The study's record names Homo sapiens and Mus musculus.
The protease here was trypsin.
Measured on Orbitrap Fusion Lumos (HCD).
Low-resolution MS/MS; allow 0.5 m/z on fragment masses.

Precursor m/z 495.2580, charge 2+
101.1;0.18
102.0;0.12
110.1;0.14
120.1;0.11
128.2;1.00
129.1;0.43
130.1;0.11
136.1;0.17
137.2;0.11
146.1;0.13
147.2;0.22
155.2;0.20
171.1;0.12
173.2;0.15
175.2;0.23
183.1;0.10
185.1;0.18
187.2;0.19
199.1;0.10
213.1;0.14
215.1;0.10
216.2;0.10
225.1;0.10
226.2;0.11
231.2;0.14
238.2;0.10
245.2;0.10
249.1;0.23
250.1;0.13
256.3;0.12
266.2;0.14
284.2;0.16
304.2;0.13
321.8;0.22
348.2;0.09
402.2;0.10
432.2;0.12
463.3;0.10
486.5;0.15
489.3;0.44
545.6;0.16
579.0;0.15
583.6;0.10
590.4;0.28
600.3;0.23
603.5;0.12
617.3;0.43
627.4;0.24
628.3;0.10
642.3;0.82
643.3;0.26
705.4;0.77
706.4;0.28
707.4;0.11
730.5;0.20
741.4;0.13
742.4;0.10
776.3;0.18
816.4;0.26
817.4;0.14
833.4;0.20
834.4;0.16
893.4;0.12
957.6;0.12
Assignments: [(175.2, "y1 +R"), (642.3, "y5"), (321.8, "y5²⁺"), (741.4, "y6 +V"), (249.1, "b2 +M(ox)T"), (348.2, "b3 +V"), (231.2, "b2-H2O"), (120.1, "a1"), (486.5, "prec-H2O²⁺"), (643.3, "y5 13C")]
First choice: M(ox)TVPEIQR
Confidence: 0.90
Modifications: oxidation on M1 | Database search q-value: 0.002